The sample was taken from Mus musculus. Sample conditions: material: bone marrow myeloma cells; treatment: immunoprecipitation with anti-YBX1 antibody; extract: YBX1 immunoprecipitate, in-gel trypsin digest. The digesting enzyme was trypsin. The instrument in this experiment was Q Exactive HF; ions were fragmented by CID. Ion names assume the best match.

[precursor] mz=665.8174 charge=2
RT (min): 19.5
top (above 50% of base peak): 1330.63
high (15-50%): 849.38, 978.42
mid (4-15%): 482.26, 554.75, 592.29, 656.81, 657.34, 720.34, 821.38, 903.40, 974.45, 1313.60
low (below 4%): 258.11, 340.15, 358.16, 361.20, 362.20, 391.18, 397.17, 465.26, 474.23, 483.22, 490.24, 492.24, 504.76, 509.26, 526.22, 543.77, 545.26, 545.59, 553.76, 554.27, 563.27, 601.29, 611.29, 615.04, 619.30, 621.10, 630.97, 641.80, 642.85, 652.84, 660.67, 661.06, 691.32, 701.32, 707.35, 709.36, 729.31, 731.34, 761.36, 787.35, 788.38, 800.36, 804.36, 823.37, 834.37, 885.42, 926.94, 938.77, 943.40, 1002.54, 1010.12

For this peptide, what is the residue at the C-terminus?
R, that is, arginine.

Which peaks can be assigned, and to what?
361.20  y2 +WR
490.24  y3 +E
720.34  y5 +TE
849.38  y6 +E
978.42  y7 +E
553.76  y8++ +K
482.26  b4
601.29  y9-H2O++
823.37  b7-H2O
656.81  precursor-H2O++
1330.63  precursor

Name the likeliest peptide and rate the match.
1. (-17.03)-QIKEETEEWR [99%]

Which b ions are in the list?
b4.

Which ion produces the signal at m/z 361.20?
mz=361.20; ion=y2; description=the last 2 residues (WR), charge 1+

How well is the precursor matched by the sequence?
With a calculated m/z of 665.8173, the error comes to +0.1 ppm.